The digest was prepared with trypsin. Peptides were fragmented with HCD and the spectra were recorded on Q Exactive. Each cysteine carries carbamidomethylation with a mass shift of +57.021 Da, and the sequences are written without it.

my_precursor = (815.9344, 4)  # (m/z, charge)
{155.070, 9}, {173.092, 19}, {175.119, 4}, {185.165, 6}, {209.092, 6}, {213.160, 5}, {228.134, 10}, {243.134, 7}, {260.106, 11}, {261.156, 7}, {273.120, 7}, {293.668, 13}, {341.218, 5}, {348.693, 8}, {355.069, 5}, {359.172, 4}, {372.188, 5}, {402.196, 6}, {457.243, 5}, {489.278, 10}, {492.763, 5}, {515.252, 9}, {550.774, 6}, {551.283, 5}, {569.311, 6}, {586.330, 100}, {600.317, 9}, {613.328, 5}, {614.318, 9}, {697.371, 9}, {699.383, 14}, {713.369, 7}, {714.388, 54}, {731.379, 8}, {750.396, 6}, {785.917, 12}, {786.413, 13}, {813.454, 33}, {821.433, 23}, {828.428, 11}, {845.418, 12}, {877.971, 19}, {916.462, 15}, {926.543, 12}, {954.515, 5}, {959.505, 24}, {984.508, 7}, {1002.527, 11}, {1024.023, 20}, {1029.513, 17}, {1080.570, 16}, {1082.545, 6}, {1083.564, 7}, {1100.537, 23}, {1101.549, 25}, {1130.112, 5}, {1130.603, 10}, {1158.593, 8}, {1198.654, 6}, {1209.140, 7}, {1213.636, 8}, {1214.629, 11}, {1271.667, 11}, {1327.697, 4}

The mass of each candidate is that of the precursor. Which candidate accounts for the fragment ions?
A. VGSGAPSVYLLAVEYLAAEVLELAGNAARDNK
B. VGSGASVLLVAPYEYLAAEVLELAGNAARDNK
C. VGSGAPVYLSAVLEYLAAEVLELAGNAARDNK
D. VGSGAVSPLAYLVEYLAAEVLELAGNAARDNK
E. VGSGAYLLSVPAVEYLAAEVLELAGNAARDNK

Choice C (VGSGAPVYLSAVLEYLAAEVLELAGNAARDNK).

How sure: very strong, 99%
Ions assigned:
| m/z | ion |
|---|---|
| 261.156 | y2 |
| 273.120 | int(GSGA) |
| 372.188 | b5 |
| 515.252 | y4-NH3 |
| 713.369 | b8-H2O |
| 731.379 | b8 |
| 750.396 | y14 2+ |
| 785.917 | y15 2+ |
| 786.413 | y15 2+ isotope |
| 821.433 | y16 2+ |
| 845.418 | y8 |
| 877.971 | y17 2+ |
| 916.462 | y9 |
| 959.505 | y18 2+ |
| 984.508 | b11-H2O |
| 1002.527 | b11 |
| 1024.023 | y19 2+ |
| 1080.570 | y20 2+ |
| 1130.112 | y21 2+ |
| 1130.603 | y21 2+ isotope |
| 1158.593 | y11 |
| 1209.140 | y23 2+ |
| 1271.667 | y12 |